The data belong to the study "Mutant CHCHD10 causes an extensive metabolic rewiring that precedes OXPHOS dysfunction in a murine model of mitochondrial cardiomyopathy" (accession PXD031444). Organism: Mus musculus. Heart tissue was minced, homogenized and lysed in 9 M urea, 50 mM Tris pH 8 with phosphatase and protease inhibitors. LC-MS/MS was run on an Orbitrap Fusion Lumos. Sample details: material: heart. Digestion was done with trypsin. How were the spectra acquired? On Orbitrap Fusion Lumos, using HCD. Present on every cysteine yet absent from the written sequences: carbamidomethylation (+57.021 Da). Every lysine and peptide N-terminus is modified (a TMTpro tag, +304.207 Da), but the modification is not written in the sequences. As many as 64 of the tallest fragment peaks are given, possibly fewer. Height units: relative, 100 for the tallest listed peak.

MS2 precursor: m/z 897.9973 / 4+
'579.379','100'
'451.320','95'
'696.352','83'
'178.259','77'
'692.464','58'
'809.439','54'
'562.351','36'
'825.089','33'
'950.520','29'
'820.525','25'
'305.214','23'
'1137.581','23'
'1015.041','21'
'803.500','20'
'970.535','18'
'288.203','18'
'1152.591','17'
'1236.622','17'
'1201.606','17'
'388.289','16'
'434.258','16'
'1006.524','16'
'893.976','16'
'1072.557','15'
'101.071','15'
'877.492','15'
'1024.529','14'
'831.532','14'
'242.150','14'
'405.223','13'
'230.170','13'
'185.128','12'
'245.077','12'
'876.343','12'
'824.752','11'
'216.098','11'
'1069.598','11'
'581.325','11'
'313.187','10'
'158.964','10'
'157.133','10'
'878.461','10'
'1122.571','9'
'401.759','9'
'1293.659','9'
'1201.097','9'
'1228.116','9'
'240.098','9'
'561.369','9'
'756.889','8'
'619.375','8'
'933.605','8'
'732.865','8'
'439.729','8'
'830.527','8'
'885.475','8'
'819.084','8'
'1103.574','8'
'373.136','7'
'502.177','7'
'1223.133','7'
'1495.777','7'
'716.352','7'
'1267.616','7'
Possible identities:
  EFDISQQN(deam)SKIEDEQALALQLQK 90%
  EFDISQQ(deam)NSKIEDEQALALQLQK 5%
Localization is not certain.
PTMs: deamidation on N8
Error: +2.7 ppm
Share of listed intensity explained: 67%
Cleavages seen: 18 of 22
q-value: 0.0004
Source protein: Myosin-6 (Myh6, Q02566)
Protein positions: 1086-1108
Species: Mus musculus
Neutral mass: 3587.960 Da
Residues whose order the peaks leave open: S5-Q6, S9-K10, E14-Q15, L17-A18
Annotation (best match): 451.320 y1, 579.379 y2, 692.464 y3, 820.525 y4, 933.605 y5, 434.258 b1, 581.325 b2, 696.352 b3, 809.439 b4, 1024.529 b6, 1152.591 b7, 1267.616 b8, 893.976 b10^2, 950.520 b11^2, 1015.041 b12^2, 1072.557 b13^2, 1201.097 b15^2, 1236.622 b16^2, 561.369 y2-18, 562.351 y2-17, 803.500 y4-17, 878.461 b5-18, 1006.524 b6-18, 1228.116 b16-17^2, 157.133 internal-AL-28, 185.128 internal-AL, 216.098 internal-SQ, 242.150 internal-LQ, 245.077 internal-ED, 313.187 internal-QAL, 373.136 internal-DEQ, 502.177 internal-EDEQ, 101.071 imm Q, 305.214 whole tag, 1201.606 b15^2 M+1